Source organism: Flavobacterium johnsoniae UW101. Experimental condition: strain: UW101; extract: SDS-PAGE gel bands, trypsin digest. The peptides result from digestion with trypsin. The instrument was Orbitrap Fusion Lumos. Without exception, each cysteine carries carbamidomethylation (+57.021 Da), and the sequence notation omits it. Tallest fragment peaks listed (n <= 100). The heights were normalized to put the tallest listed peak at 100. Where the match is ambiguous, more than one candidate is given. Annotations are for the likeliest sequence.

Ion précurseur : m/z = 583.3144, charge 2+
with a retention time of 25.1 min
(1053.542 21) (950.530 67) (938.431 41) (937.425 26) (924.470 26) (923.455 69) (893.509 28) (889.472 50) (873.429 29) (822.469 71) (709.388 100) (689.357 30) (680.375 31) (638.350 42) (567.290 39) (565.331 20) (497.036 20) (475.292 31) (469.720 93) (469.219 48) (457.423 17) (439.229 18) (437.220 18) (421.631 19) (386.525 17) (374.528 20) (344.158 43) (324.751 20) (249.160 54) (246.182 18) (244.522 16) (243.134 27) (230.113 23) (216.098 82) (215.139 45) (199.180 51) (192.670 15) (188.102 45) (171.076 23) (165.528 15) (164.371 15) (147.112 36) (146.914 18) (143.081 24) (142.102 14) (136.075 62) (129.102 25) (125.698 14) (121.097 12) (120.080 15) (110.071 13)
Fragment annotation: 129.102: y(1)-H2O; 136.075: imm. Y; 147.112: y(1); 188.102: a(2); 216.098: b(2); 230.113: internal TGA; 246.182: y(2); 344.158: b(4); 439.229: b(5)-H2O; 475.292: y(5); 638.350: y(6); 709.388: y(7); 822.469: y(8); 893.509: y(9); 950.530: y(10)
Interpretation: NTGAIAYTGAVK (secure, 99%)
Modified residues: none; Chemical formula: C51H84N14O17; Theoretical neutral mass: 1164.6139 Da; Mass error: +0.3 ppm; Bond coverage: 8 of 11; Protein: Uncharacterized protein (Fjoh_0601, A5FMD1); Residues: 500-511; Organism: Flavobacterium johnsoniae; Observed mass: 1164.614 Da